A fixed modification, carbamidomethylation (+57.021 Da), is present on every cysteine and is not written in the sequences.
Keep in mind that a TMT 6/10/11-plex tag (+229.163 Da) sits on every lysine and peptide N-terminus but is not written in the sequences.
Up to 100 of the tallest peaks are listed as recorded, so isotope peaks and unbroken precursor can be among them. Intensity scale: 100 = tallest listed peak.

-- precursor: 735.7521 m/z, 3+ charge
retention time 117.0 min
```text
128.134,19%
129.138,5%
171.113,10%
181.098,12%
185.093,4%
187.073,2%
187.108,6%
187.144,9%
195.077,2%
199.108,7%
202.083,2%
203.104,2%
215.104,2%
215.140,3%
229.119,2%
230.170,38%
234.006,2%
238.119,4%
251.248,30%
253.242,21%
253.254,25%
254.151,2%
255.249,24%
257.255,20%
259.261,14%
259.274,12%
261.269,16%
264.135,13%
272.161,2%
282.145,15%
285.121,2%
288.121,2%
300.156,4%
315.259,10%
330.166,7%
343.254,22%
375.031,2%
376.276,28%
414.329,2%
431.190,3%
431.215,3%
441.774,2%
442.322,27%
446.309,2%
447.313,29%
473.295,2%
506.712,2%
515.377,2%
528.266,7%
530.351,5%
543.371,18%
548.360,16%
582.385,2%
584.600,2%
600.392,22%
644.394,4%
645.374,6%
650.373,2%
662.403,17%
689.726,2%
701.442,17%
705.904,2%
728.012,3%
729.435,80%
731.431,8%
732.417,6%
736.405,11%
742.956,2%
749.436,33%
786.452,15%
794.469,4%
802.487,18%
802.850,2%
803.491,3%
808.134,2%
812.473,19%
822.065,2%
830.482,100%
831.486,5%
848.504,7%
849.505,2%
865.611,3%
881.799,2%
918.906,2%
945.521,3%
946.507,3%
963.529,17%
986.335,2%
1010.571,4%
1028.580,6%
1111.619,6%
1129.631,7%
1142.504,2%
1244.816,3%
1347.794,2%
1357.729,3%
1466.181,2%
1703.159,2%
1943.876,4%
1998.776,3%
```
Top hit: IVTGETPTTIDVSNTAK, firm
Modified residues: only the fixed ones
Chemical formula: C90[13C]8H167N21[15N]2O33
Precursor mass error: +1.8 ppm
Share of listed intensity explained: 71%
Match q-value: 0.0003
Source protein: Hemicentin (MGAL_10B047027, A0A8B6FU41)
Observed mass: 2204.234 Da
Order not shown by the fragments: P7-T8
Ions assigned:
reporter ion 128.134
reporter ion 129.138
internal TP-CO 171.113
internal TP-H2O 181.098
internal TT-H2O 185.093
internal GE 187.073
internal VS 187.108
internal TI-CO 187.144
internal TP 199.108
internal SN 202.083
internal TT 203.104
internal DV 215.104
internal TI 215.140
internal ID 229.119
intact tag 230.170
internal TPT-H2O 282.145
internal TGE 288.121
internal TPT 300.156
a1 315.259
internal TID 330.166
b1 343.254
y1 376.276
a2 414.329
internal TTID 431.215
b2 442.322
y2 447.313
a3 515.377
internal PTTID 528.266
y3-H2O 530.351
b3 543.371
y3 548.360
b4-H2O 582.385
b4 600.392
y4-H2O 644.394
y4-NH3 645.374
y4 662.403
a5 701.442
b5 729.435
y5-H2O 731.431
y5 749.436
a6 802.487
a6 13C 803.491
b6-H2O 812.473
b6 830.482
b6 13C 831.486
y6 848.504
y6 13C 849.505
y7-H2O 945.521
y7-NH3 946.507
y7 963.529
b8-H2O 1010.571
b8 1028.580
b9-H2O 1111.619
b9 1129.631

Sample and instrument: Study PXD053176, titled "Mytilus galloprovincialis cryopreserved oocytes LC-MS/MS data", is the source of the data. Sample from Mytilus galloprovincialis. Recorded for this sample: material: oocytes; multiplexed conditions: seawater control, DMSO 1.5 M, ethylene glycol 1.5 M, each cryoprotectant with flash freezing or monitored slow freezing; fraction: 4. Enzyme: trypsin. Spectrometer: LTQ Orbitrap Elite.